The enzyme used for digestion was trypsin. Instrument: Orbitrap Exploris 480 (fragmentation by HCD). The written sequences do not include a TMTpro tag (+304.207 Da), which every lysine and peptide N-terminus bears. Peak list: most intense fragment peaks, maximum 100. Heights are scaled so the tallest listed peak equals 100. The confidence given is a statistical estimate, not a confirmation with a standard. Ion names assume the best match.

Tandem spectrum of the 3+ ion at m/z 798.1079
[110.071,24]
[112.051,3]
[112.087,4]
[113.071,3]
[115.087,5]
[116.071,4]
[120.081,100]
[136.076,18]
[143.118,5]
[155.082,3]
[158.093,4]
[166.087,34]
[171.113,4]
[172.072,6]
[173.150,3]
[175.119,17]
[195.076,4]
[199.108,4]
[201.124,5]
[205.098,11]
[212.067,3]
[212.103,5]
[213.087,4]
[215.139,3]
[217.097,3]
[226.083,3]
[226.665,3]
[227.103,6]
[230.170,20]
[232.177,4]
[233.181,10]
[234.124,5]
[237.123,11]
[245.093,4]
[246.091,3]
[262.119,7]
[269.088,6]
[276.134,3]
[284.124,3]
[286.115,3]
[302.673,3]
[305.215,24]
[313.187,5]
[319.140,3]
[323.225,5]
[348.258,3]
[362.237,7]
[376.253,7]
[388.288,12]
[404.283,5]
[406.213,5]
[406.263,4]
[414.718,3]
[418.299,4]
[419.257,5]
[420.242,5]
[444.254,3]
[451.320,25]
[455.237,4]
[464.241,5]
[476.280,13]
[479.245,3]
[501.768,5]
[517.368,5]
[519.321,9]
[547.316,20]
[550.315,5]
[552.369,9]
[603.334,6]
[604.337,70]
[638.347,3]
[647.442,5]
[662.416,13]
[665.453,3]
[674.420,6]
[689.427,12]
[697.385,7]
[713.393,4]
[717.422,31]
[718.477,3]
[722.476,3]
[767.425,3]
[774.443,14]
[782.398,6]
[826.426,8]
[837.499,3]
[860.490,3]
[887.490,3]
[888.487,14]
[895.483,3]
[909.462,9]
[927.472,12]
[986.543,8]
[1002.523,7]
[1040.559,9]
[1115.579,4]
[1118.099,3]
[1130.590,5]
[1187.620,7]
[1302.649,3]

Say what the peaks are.
120.081: imm(F); 451.320: y1; 305.215: whole tag; 927.472: b6; 1040.559: b7; 552.369: y2; 909.462: b6-H2O; 826.426: b5; 697.385: b4; 419.257: y5^2; 550.315: b3; 647.442: y3-H2O; 722.476: y4; 665.453: y3; 837.499: y5

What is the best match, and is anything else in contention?
STGFETLVVTSEDGITK
Conf.: 0.99